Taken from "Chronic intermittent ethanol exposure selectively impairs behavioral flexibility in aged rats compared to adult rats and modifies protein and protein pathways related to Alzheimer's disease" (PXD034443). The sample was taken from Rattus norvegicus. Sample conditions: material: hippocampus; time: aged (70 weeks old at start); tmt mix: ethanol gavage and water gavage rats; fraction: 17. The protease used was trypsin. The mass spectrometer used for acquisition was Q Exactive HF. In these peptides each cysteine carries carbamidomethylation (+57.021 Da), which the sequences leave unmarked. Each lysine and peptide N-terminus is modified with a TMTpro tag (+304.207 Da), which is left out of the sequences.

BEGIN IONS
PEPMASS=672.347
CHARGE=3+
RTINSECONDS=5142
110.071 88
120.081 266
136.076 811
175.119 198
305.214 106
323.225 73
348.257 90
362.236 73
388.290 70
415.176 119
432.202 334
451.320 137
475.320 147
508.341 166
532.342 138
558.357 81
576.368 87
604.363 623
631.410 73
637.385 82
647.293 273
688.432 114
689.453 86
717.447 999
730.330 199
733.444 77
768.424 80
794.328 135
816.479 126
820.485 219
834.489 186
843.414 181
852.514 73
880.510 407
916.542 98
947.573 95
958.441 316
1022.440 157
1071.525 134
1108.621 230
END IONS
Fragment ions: 136.076 (imm. Y), 175.119 (y1), 305.214 (whole tag), 362.236 (b1), 415.176 (y3-NH3), 432.202 (y3), 475.320 (b2), 576.368 (a3), 604.363 (b3), 647.293 (y5), 689.453 (a4), 717.447 (b4), 730.330 (y6-CH4SO), 794.328 (y6), 843.414 (y7-CH4SO), 852.514 (a5), 880.510 (b5), 958.441 (y8-CH4SO), 1022.440 (y8), 1071.525 (y9-CH4SO), 1108.621 (b7)
Rank 1: GLELYLDLM[Oxidation]SQPCR
Posterior probability: 99%
Modifications: oxidation on M9 | Elemental formula: C81[13C]7H144N20[15N]2O27S2 | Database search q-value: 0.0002